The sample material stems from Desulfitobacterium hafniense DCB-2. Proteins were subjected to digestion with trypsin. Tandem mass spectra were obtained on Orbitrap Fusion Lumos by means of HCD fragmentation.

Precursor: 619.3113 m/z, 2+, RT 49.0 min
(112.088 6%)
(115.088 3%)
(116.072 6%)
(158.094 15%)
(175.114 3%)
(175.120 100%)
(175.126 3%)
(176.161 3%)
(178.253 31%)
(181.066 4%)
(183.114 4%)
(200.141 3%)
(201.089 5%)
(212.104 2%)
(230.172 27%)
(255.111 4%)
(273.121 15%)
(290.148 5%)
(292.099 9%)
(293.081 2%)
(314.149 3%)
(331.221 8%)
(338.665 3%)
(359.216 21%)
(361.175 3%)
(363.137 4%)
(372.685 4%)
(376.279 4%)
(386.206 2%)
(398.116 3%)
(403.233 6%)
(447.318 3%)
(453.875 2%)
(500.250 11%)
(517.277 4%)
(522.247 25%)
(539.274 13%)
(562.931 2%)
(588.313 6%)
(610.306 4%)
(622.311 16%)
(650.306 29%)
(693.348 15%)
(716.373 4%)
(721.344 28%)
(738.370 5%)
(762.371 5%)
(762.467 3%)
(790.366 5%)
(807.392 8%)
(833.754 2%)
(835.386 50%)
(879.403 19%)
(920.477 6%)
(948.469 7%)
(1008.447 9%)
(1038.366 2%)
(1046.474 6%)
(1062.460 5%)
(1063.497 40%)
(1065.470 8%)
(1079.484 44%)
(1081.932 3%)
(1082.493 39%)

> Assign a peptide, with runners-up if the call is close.
(+229.16)-EM(+31.99)QANLDR
Match confidence: probable, 90%

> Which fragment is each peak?
immonium R-NH3 at 112.088, y1-NH3 at 158.094, y1 at 175.120, intact tag at 230.172, y2-NH3 at 273.121, y2 at 290.148, int M(+31.99)Q at 292.099, int QAN at 314.149, a1 at 331.221, b1 at 359.216, int M(+31.99)QA at 363.137, y3-NH3 at 386.206, y3 at 403.233, y4-NH3 at 500.250, y4 at 517.277, b2 at 522.247, y5 at 588.313, precursor-H2O(2+) at 610.306, a3 at 622.311, b3 at 650.306, a4 at 693.348, y6 at 716.373, b4 at 721.344, a5 at 807.392, b5 at 835.386, y7 at 879.403, a6 at 920.477, b6 at 948.469, b7-NH3 at 1046.474, b7 at 1063.497

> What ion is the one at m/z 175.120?
m/z 175.120 is due to y1, that is, the last residue (R), charge 1+.

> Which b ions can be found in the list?
b1, b2, b3, b4, b5, b6 and b7.